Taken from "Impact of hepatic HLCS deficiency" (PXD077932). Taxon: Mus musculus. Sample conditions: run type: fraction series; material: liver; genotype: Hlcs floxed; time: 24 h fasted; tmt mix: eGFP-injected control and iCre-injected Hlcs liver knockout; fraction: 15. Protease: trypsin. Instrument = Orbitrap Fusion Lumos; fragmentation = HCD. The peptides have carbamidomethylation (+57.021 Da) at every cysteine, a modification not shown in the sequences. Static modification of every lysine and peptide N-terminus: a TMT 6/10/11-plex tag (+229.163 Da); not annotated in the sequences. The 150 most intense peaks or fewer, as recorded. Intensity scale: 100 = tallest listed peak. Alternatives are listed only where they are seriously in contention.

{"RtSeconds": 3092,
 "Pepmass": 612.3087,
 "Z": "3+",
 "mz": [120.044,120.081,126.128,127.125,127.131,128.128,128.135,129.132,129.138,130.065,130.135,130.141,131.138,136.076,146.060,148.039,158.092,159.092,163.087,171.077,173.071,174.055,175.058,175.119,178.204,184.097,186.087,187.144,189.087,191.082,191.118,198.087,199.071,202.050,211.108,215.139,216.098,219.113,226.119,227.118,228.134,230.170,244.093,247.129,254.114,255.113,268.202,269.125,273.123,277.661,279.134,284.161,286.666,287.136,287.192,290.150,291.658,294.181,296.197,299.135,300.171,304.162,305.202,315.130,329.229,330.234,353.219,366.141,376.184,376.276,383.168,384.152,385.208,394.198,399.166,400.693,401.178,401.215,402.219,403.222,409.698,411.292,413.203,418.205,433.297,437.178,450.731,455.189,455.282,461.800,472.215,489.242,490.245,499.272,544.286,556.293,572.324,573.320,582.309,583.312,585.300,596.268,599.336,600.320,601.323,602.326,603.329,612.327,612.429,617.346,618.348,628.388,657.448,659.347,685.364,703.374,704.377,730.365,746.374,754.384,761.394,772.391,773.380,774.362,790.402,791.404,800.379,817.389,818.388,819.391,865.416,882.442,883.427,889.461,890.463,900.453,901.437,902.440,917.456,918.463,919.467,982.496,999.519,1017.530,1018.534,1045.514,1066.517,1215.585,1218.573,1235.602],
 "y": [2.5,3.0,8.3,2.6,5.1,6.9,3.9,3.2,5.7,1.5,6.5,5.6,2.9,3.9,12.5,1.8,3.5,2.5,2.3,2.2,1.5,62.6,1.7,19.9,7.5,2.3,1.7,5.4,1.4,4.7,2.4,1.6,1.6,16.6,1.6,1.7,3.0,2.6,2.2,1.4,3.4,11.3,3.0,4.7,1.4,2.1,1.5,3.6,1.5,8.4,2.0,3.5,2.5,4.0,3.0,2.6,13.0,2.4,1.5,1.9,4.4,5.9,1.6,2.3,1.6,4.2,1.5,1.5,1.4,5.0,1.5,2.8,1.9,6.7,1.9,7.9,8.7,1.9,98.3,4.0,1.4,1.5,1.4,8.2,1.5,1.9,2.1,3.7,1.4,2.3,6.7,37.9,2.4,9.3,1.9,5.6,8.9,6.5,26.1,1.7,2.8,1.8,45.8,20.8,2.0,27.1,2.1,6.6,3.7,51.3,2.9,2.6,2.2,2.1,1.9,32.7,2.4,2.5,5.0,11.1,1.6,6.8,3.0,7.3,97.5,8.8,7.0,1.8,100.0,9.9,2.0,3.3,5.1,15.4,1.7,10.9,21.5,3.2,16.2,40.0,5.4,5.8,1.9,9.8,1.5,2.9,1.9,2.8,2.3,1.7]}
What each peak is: y1 +R = 175.119, y2 +E = 304.162, y3 +N = 418.205, y4 +A = 489.242, y5 +I = 602.326, y6 +T = 703.374, y7 +S = 790.402, y8 +Q = 918.463, y9 +V = 1017.530, y10 +W[Dioxidation] = 1235.602, b1 +G = 287.192, b2 +D = 402.219, b3 +P = 499.272, b4 +T = 600.320, b5 +W[Dioxidation] = 818.388, b6 +V = 917.456, b7 +Q = 1045.514, y1-NH3 = 158.092, y2-NH3 = 287.136, y3-NH3 = 401.178, y4-NH3 = 472.215, y5-NH3 = 585.300, y6-H2O = 685.364, y7-H2O = 772.391, y7-NH3 = 773.380, y8-H2O = 900.453, y8-NH3 = 901.437, y8-H2O++ = 450.731, y9-H2O = 999.519, y10-NH3 = 1218.573, b4-H2O = 582.309, b5-H2O = 800.379, b9-H2O = 1215.585, a4 = 572.324, a6 = 889.461, int ST-H2O = 171.077, int AN = 186.087, int TI-CO = 187.144, int ST = 189.087, int QS-H2O = 198.087, int TI = 215.139, int QS = 216.098, int VQ = 228.134, int NE = 244.093, int ANE = 315.130, imm. W = 159.092, whole tag = 230.170, tag reporter = 126.128, tag reporter = 127.125, tag reporter = 127.131, tag reporter = 128.128, tag reporter = 128.135, tag reporter = 129.132, tag reporter = 129.138, tag reporter = 130.135, tag reporter = 130.141, tag reporter = 131.138, b2 isotope = 403.222, y4 isotope = 490.245, b4-H2O isotope = 583.312, b4 isotope = 601.323, y5 isotope = 603.329, y6 isotope = 704.377, y7 isotope = 791.404, b5 isotope = 819.391, a6 isotope = 890.463, y8-NH3 isotope = 902.440, y8 isotope = 919.467, y9 isotope = 1018.534
Putative peptide: GDPTW[Dioxidation]VQSTIANER
Assignment confidence: probable
Elemental formula: C75[13C]4H124N21[15N]O28
Cleavages seen: 13 of 13
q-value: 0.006
From protein: Sulfotransferase 2A8 (Sult2a8, Q8BGL3)
Position in protein: 61-74
Taxon: Mus musculus
Neutral mass: 1833.904 Da